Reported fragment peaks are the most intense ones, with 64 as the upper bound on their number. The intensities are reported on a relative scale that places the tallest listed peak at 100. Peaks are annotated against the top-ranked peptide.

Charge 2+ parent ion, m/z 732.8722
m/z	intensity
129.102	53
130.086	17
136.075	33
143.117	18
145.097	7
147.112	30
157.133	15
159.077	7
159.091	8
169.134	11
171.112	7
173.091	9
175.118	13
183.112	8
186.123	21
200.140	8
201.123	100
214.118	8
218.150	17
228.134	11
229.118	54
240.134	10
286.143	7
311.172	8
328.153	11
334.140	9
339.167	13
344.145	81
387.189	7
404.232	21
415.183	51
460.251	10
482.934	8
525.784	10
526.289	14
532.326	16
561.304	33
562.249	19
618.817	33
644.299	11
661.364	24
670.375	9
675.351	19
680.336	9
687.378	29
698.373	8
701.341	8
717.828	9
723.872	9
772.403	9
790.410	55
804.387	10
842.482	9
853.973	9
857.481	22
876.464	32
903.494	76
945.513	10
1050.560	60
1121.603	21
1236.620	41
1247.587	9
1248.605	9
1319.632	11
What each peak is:
ion	m/z
a2	201.123
b3	344.145
y7	903.494
y8	1050.560
y6	790.410
b2	229.118
y1-H2O	129.102
b4	415.183
y10	1236.620
y10^2+	618.817
y9^2+	561.304
y1	147.112
y5	661.364
y3	404.232
y9	1121.603
y11^2+	675.351
b5	562.249
y2	218.150
y1-NH3	130.086
y4	532.326
y8^2+	525.784
b7	804.387
y6-H2O	772.403
internal DAF	334.140
prec-H2O^2+	723.872
b10	1247.587
y2-H2O	200.140
Imm-W	159.091
y6-NH3^2+	387.189
ID: DLDAFLEEKWAK
Reliability: 99%
Elemental formula: C68H101N15O21
Share of listed intensity explained: 68%
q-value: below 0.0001
Observed mass: 1463.730 Da
Order not fixed by the main ion series: none

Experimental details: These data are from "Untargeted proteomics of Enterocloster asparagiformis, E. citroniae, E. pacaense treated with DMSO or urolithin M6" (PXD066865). Recorded for this sample: material: cell lysate; treatment: vehicle (DMSO); time: 4 h. The enzyme used for digestion was trypsin. The mass spectrometer was Orbitrap Fusion.